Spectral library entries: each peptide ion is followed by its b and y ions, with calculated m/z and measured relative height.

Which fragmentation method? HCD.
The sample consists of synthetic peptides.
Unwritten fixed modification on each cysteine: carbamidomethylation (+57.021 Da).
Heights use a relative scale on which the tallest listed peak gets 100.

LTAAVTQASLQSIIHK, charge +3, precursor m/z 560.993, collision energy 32
m/z 147.11 (60) y1; m/z 215.14 (100) b2; m/z 284.17 (64) y2; m/z 286.18 (9) b3; m/z 357.21 (15) b4; m/z 397.26 (46) y3; m/z 498.80 (9) y9^2; m/z 562.82 (11) y10^2; m/z 597.37 (58) y5; m/z 613.35 (79) y11^2
m/z 662.88 (32) y12^2; m/z 685.39 (11) b7; m/z 698.40 (35) y13^2; m/z 725.43 (59) y6; m/z 733.92 (42) y14^2; m/z 784.44 (26) y15^2; m/z 838.51 (46) y7; m/z 925.55 (85) y8; m/z 996.58 (94) y9; m/z 1124.64 (26) y10
m/z 1225.69 (44) y11

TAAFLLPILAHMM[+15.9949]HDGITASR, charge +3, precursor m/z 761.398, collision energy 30
m/z 173.09 (20) b2; m/z 175.12 (2) y1; m/z 244.13 (22) b3; m/z 262.15 (1) y2; m/z 333.19 (2) y3; m/z 391.20 (11) b4; m/z 434.24 (2) y4; m/z 504.28 (11) b5; m/z 604.34 (8) y6; m/z 617.37 (5) b6
m/z 636.28 (7) y11^2; m/z 671.80 (5) y12^2; m/z 719.37 (3) y7; m/z 728.35 (7) y13^2; m/z 833.41 (100) y15^2; m/z 856.43 (4) y8; m/z 889.96 (36) y16^2; m/z 946.50 (20) y17^2; m/z 1003.46 (4) y9; m/z 1020.03 (11) y18^2
m/z 1055.55 (12) y19^2; m/z 1134.50 (4) y10; m/z 1271.56 (4) y11; m/z 1342.60 (2) y12

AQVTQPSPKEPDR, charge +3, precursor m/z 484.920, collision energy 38
m/z 175.12 (36) y1; m/z 200.10 (50) b2; m/z 290.15 (1) y2; m/z 299.17 (3) b3; m/z 322.67 (2) y5^2; m/z 371.20 (38) y6^2; m/z 387.20 (43) y3; m/z 400.22 (1) b4; m/z 414.71 (13) y7^2; m/z 463.24 (22) y8^2
m/z 516.24 (20) y4; m/z 527.27 (1) y9^2; m/z 528.28 (1) b5; m/z 577.79 (6) y10^2; m/z 627.33 (4) y11^2; m/z 644.34 (11) y5; m/z 741.39 (51) y6; m/z 828.42 (19) y7; m/z 925.47 (100) y8; m/z 1053.53 (2) y9
m/z 1154.58 (2) y10

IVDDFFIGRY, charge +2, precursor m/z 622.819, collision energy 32
m/z 182.08 (10) y1; m/z 213.16 (22) b2; m/z 328.18 (6) y5^2; m/z 328.19 (6) b3; m/z 338.18 (2) y2; m/z 395.20 (18) y3; m/z 443.21 (5) b4; m/z 508.29 (16) y4; m/z 590.28 (2) b5; m/z 655.36 (28) y5
m/z 737.35 (1) b6; m/z 802.42 (39) y6; m/z 917.45 (27) y7; m/z 1032.48 (100) y8; m/z 1131.55 (19) y9

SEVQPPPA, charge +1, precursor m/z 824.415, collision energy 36
m/z 187.11 (39) y2; m/z 217.08 (25) b2; m/z 284.16 (100) y3; m/z 316.15 (6) b3; m/z 381.21 (73) y4; m/z 541.26 (1) b5

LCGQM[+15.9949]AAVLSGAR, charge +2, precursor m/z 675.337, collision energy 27
m/z 175.12 (6) y1; m/z 246.16 (2) y2; m/z 274.12 (53) b2; m/z 303.18 (15) y3; m/z 331.14 (6) b3; m/z 390.21 (34) y4; m/z 446.24 (5) y9^2; m/z 459.20 (12) b4; m/z 503.29 (52) y5; m/z 510.27 (6) y10^2
m/z 538.78 (7) y11^2; m/z 602.36 (39) y6; m/z 606.24 (9) b5; m/z 618.79 (73) y12^2; m/z 673.40 (44) y7; m/z 677.27 (6) b6; m/z 744.44 (52) y8; m/z 748.31 (8) b7; m/z 847.38 (13) b8; m/z 891.47 (47) y9
m/z 960.46 (6) b9; m/z 1019.53 (11) y10; m/z 1047.50 (1) b10; m/z 1076.55 (100) y11; m/z 1236.58 (3) y12

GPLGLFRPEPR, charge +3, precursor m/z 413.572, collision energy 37
m/z 155.08 (34) b2; m/z 175.12 (31) y1; m/z 249.64 (2) y4^2; m/z 268.17 (2) b3; m/z 272.17 (100) y2; m/z 327.69 (2) y5^2; m/z 401.21 (5) y3; m/z 401.22 (5) y6^2; m/z 457.76 (3) y7^2; m/z 486.27 (29) y8^2
m/z 498.27 (26) y4; m/z 542.82 (25) y9^2; m/z 838.49 (1) b8

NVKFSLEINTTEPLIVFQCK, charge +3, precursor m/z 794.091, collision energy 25
m/z 214.12 (1) b2; m/z 307.14 (2) y2; m/z 435.20 (1) y3; m/z 466.27 (1) b8^2; m/z 489.28 (1) b4; m/z 502.78 (13) y8^2; m/z 523.29 (2) b9^2; m/z 567.30 (1) y9^2; m/z 573.81 (3) b10^2; m/z 582.27 (5) y4
m/z 681.34 (7) y5; m/z 688.86 (1) b12^2; m/z 689.40 (1) b6; m/z 737.38 (2) b13^2; m/z 793.92 (32) b14^2; m/z 794.42 (100) y6; m/z 818.44 (5) b7; m/z 850.47 (3) b15^2; m/z 907.51 (2) y7; m/z 931.52 (4) b8
m/z 946.50 (1) y16^2; m/z 1004.56 (21) y8; m/z 1045.57 (2) b9; m/z 1133.60 (4) y9; m/z 1133.61 (4) y19^2; m/z 1146.62 (1) b10; m/z 1234.65 (2) y10; m/z 1376.71 (2) b12; m/z 1449.74 (1) y12

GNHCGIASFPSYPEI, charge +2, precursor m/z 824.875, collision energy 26
m/z 261.14 (5) y2; m/z 358.20 (100) y3; m/z 521.26 (12) y4; m/z 526.18 (2) b5; m/z 639.27 (9) b6; m/z 694.81 (4) b13^2; m/z 705.35 (31) y6; m/z 710.30 (9) b7; m/z 797.34 (7) b8; m/z 852.41 (7) y7
m/z 944.40 (33) b9; m/z 1041.46 (4) b10; m/z 1128.49 (6) b11; m/z 1291.55 (75) b12